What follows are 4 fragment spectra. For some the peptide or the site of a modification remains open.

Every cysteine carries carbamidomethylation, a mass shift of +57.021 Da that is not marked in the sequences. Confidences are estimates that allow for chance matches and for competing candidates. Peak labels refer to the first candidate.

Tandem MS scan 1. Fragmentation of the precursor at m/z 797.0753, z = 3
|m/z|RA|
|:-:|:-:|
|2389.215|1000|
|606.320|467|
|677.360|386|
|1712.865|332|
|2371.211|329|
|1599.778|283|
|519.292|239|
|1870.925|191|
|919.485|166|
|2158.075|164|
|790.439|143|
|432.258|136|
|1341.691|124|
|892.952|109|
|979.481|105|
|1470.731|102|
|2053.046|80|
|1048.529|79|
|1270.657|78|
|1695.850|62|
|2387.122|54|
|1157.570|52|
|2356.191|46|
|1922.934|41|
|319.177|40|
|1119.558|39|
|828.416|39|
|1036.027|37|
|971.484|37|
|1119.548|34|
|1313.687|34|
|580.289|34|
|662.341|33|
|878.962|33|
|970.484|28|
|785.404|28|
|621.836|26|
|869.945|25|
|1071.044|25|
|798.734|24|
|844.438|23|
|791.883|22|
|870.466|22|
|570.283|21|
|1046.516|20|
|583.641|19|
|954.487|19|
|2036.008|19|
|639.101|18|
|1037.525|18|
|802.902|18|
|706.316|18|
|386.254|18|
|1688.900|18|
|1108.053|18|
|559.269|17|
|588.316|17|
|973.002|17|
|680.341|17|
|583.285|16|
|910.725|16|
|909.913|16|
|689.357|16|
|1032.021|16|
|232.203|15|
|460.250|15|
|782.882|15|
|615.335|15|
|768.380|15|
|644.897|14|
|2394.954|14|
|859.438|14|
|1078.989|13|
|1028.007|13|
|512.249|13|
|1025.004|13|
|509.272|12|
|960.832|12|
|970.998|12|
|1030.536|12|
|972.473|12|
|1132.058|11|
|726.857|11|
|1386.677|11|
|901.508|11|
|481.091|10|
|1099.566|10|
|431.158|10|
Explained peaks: y3 = 319.18, y4 = 432.26, y9^2+ = 460.25, y5 = 519.29, b9-18^2+ = 570.28, y6-18 = 588.32, y6 = 606.32, b11-18^2+ = 662.34, y7 = 677.36, b12-18^2+ = 726.86, y8 = 790.44, b13-17^2+ = 791.88, y9 = 919.49, b17-18^2+ = 970.48, b17^2+ = 979.48, b18^2+ = 1036.03, y10 = 1048.53, b19-17^2+ = 1071.04, b20^2+ = 1108.05, y11 = 1119.56, b9 = 1157.57, b10 = 1270.66, b11 = 1341.69, b12 = 1470.73, b13 = 1599.78, b14-17 = 1695.85, b14 = 1712.87, b16 = 1870.93, b18-18 = 2053.05, b19 = 2158.08, prec = 2389.22
Call: KQADLEK[+86.0368]EELAEELASSLSGR
Est. probability: 75%
Next best: K[+86.0368]QADLEKEELAEELASSLSGR, 10%
Neutral mass: 2388.204 Da

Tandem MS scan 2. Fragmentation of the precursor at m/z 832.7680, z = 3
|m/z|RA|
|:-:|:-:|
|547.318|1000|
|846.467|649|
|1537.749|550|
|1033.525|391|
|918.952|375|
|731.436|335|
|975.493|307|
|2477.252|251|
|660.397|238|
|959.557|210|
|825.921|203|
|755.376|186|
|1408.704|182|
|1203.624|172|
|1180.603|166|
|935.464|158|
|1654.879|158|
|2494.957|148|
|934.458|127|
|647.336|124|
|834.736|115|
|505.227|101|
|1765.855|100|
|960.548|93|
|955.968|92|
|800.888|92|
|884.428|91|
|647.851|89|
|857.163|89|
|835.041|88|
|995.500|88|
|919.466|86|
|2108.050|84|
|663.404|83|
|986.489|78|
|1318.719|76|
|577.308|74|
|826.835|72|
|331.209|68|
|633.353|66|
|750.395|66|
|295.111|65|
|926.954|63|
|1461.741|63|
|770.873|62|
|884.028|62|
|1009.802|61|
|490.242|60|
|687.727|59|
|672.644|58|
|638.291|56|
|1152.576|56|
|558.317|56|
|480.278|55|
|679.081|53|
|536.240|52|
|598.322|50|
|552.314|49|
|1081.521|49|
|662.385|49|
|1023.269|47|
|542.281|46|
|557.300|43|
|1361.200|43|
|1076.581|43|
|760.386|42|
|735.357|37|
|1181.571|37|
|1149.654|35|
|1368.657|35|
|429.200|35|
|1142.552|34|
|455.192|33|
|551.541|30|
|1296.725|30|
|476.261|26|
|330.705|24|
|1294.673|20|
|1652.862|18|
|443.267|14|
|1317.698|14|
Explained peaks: y5^2+ = 330.71, b4 = 429.20, y8^2+ = 480.28, int(FIDE) = 505.23, y4 = 547.32, b12^2+ = 647.34, y5 = 660.40, y6 = 731.44, b15^2+ = 825.92, y7 = 846.47, b17^2+ = 918.95, b9 = 934.46, y8 = 959.56, b18^2+ = 975.49, b10 = 1033.53, b21-18^2+ = 1152.58, b11 = 1180.60, y10 = 1203.62, b13 = 1408.70, b14 = 1537.75, b16 = 1765.86, b20 = 2108.05
Call: VAEEHAPSIVFIDEIDAIGTK[+86.0368]R
Est. probability: 90%
Next best: none close
Precursor error: -3.4 ppm
Matched intensity: 58%
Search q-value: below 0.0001
Neutral mass: 2495.282 Da

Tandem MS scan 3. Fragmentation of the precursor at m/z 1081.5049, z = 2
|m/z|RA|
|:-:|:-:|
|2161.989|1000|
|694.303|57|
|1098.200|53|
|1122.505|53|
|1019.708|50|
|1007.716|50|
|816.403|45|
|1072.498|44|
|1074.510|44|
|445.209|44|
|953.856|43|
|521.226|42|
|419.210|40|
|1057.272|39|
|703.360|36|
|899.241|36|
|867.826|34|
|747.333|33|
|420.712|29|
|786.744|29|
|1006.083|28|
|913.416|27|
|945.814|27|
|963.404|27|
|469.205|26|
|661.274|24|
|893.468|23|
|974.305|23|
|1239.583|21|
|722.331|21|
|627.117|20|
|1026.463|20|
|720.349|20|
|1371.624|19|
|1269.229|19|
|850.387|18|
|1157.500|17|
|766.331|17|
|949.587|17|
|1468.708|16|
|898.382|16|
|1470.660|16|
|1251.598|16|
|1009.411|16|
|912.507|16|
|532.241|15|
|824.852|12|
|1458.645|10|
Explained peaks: b6 = 694.30, y6 = 720.35, b7-18 = 747.33, y13^2+ = 816.40, b9-17 = 1009.41, b9 = 1026.46, prec-18^2+ = 1072.50, b10 = 1157.50, b11 = 1371.62, y12 = 1468.71
Call: NSLESYAFNMK[+86.0368]ATVEDEK
Est. probability: 30%
Next best: NSLESYAFNMKATVEDEK[+86.0368], 5%
Neutral mass: 2160.995 Da

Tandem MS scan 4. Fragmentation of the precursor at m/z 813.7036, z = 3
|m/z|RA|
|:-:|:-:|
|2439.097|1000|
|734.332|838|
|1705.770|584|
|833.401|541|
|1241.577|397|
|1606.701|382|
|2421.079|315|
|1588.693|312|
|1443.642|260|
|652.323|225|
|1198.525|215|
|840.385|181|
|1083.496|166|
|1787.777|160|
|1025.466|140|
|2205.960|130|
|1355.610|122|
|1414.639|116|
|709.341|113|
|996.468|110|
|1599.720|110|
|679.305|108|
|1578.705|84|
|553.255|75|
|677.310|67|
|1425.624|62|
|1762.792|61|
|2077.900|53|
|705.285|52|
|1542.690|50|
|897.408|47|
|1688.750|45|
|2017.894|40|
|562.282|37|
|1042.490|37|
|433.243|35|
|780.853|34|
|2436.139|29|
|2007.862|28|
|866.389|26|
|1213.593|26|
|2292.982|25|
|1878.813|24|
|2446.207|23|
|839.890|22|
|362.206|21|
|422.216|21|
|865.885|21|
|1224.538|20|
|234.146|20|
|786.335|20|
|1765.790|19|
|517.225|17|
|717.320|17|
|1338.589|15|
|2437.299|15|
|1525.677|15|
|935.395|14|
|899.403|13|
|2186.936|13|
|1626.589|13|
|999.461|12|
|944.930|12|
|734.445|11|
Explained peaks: y2 = 234.15, y3 = 362.21, b4 = 422.22, y4 = 433.24, b5 = 553.26, y5 = 562.28, b6 = 652.32, y6 = 677.31, b7 = 709.34, y7 = 734.33, y8 = 833.40, y15^2+ = 865.89, y15^2+ isotope = 866.39, y9 = 996.47, y10 = 1083.50, y11 = 1198.53, b11-17 = 1224.54, b11 = 1241.58, b12-18 = 1338.59, b13-18 = 1425.62, b13 = 1443.64, a14 = 1578.71, b14-18 = 1588.69, b14 = 1606.70, b15-17 = 1688.75, b15 = 1705.77, b16 = 1762.79, y16 = 1787.78, y18 = 2017.89, b19 = 2077.90, b20 = 2205.96, b21 = 2292.98, prec = 2439.10
Call: HQGVMVGM[+15.9949]GQK[+72.0211]DSYVGDEAQSK
Est. probability: 90%
Next best: none close
Precursor error: +1.9 ppm
Matched intensity: 79%
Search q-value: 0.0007
Neutral mass: 2438.089 Da

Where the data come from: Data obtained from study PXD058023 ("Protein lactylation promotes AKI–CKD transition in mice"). The sample originates from Mus musculus. Enzyme used for proteolysis: trypsin. Data were collected on timsTOF Pro. Multiply charged fragments may be listed at their singly charged m/z, since the data were charge-deconvoluted.